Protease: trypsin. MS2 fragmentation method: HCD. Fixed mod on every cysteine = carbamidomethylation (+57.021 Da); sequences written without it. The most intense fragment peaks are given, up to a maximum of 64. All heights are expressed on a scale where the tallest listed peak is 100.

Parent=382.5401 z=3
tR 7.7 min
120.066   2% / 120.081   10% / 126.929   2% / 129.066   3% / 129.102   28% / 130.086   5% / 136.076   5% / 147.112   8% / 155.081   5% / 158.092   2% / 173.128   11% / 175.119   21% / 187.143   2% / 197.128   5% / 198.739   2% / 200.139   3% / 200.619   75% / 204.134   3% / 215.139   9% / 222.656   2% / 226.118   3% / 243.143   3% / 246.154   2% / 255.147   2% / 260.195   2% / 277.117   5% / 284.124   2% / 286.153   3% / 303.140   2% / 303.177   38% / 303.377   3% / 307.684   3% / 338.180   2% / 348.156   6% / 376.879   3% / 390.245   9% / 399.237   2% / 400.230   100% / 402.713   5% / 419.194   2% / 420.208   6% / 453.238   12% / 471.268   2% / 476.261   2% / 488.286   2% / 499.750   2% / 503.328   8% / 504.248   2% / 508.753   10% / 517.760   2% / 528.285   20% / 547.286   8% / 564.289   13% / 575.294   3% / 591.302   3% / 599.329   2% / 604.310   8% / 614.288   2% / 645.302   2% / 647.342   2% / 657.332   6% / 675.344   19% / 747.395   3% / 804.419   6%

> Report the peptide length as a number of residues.
12 residues in total.

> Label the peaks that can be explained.
175.12	y1
246.15	y2
303.18	y3
400.23	y4
200.62	y4^2
471.27	y5
528.29	y6
599.33	y7
200.14	b2
547.29	b5
675.34	b7
338.18	b7^2
158.09	y1-17
286.15	y3-17
657.33	b7-18
129.07	internal AG
155.08	internal PG
226.12	internal GAP
277.12	internal FE
348.16	internal FEA
419.19	internal FEAA
120.08	Imm-F

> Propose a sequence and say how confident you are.
AKFEAAGAPGAR
Estimated confidence: 0.99
Close rivals: none in contention
Probable co-eluting peptide: IETGDELSKR/3 at m/z 383.20, with y3 390.25, y4 503.33, y6 747.40, y7 804.42